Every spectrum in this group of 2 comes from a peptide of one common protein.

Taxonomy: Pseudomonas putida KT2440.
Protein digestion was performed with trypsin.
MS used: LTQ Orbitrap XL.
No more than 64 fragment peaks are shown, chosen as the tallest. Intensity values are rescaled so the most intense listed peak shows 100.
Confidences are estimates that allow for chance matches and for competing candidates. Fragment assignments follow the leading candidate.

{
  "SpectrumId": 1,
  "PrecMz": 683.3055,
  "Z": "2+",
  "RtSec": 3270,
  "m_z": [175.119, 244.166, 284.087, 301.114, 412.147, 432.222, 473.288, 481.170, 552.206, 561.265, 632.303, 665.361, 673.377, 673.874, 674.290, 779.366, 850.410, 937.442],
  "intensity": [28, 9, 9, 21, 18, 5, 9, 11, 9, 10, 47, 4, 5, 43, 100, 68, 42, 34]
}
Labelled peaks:
| m/z | ion |
|---|---|
| 175.119 | y1 |
| 432.222 | y3 |
| 561.265 | y4 |
| 632.303 | y5 |
| 779.366 | y6 |
| 850.410 | y7 |
| 937.442 | y8 |
| 301.114 | b3 |
| 284.087 | b3-NH3 |
| 412.147 | b4-NH3 |
Proposed sequence: QGDQSAFAEQER, 0.99

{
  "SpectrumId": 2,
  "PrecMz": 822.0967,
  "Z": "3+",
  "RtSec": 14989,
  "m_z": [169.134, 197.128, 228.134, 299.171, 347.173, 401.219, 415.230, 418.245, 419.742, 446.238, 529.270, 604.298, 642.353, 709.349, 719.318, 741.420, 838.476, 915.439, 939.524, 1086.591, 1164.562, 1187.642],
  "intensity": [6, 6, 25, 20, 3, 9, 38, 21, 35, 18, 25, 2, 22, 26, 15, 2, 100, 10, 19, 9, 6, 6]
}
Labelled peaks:
| m/z | ion |
|---|---|
| 415.230 | y4 |
| 529.270 | y5 |
| 642.353 | y6 |
| 741.420 | y7 |
| 838.476 | y8 |
| 419.742 | y8^2+ |
| 939.524 | y9 |
| 1086.591 | y10 |
| 1187.642 | y11 |
| 228.134 | b3 |
| 299.171 | b4 |
| 446.238 | b5 |
| 1164.562 | b11 |
| 418.245 | a5 |
| 169.134 | int PV-CO |
| 197.128 | int PV |
| 604.298 | int PTYLE |
| 719.318 | int PTYLED |
Proposed sequence: AGVAFPTYLEDLTFTPVINPNGK, 0.99

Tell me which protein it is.
Motility protein fimV (fimV, Q88LE1).

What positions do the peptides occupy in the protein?
AGVAFPTYLEDLTFTPVINPNGK (70-92), QGDQSAFAEQER (538-549).

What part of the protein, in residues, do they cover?
The coverage comes to 35 of 911 residues, or 4%.